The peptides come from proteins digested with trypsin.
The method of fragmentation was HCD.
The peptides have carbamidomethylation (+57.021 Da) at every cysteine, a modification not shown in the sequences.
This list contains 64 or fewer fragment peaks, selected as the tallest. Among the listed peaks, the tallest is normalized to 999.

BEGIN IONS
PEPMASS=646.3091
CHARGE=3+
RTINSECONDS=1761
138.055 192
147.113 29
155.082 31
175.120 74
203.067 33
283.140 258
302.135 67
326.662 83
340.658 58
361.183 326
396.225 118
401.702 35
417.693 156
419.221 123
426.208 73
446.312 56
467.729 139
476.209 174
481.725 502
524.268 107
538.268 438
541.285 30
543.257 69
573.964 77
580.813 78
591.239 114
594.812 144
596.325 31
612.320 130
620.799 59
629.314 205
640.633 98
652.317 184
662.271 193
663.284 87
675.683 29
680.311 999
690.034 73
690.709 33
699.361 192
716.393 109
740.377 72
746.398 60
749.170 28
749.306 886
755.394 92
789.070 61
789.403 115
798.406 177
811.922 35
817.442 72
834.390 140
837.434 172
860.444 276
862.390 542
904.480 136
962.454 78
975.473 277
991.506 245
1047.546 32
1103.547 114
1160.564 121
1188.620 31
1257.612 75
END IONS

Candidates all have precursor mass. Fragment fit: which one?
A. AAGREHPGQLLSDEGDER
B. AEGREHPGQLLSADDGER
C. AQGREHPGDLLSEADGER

Answer: B
Matched b and y ions per candidate: 2 for A, 22 for B and 3 for C.

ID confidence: confident, 99%
Interpreted peaks: 680.311 = b6, 749.306 = y7, 862.390 = y8, 481.725 = b9^2, 538.268 = b10^2, 361.183 = y3, 975.473 = y9, 283.140 = int(PGQ), 629.314 = y12^2, 662.271 = y6, 652.317 = a6, 476.209 = y4, 417.693 = b8^2, 594.812 = b11^2, 834.390 = b8, 1160.564 = y11, 396.225 = int(PGQL), 591.239 = y5, 1103.547 = y10, 640.633 = precursor-NH3^3, 663.284 = b6-NH3, 962.454 = b9, 1257.612 = y12, 175.120 = y1, 543.257 = b5, 620.799 = y12-NH3^2, 340.658 = b6^2, 1188.620 = b11, 155.082 = int(PG)